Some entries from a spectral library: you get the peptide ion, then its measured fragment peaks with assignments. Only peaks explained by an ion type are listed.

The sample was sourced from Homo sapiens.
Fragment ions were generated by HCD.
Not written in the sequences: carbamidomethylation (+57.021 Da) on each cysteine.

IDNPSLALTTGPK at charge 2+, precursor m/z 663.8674
185.092 4 internal PS
201.123 10 a2
212.102 9 internal NP
229.118 35 b2
343.161 19 b3
402.234 8 y4
492.787 28 y10^2+
503.281 8 y5
540.804 7 y11-H2O^2+
541.303 8 y11-NH3^2+
616.359 27 y6
687.399 50 y7
800.485 31 y8
887.513 26 y9
984.571 100 y10
1098.605 9 y11
1213.632 19 y12
How sure: 99%

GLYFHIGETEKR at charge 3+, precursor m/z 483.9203
102.055 9 immonium E
110.072 56 immonium H
120.081 44 immonium F
136.076 73 immonium Y
143.118 100 a2
171.112 7 b2
175.119 32 y1
223.156 13 internal HI-CO
251.150 14 internal HI
257.139 5 internal FH-CO
285.134 23 internal FH
303.213 17 y2
306.181 13 a3
398.216 6 internal FHI
448.196 14 internal YFH
533.305 8 y4
558.794 7 y9^2+
719.366 47 y6
832.450 33 y7
How sure: 99%

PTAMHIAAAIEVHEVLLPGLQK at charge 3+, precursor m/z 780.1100
110.072 57 immonium H
129.103 19 y1-H2O
147.114 17 y1
181.099 16 b2-H2O
258.147 20 y2-NH3
267.111 12 internal HE
270.147 28 b3
275.173 16 y2
366.180 13 internal EVH
396.226 17 internal PGLQ
538.248 33 b5
542.335 100 y5
553.788 17 b11^2+
567.341 17 y10^2+
651.336 18 b6
655.417 25 y6
671.853 15 b13^2+
722.373 14 b7
736.378 37 b14^2+
736.877 37 b14^2+ 13C
768.507 21 y7
785.913 32 b15^2+
786.416 35 b15^2+ 13C
793.406 15 b8
842.453 35 b16^2+
844.499 21 y16^2+
864.438 20 b9
867.579 23 y8
996.625 25 y9
1106.571 30 b11
1133.679 16 y10
1205.649 18 b12
How sure: 99%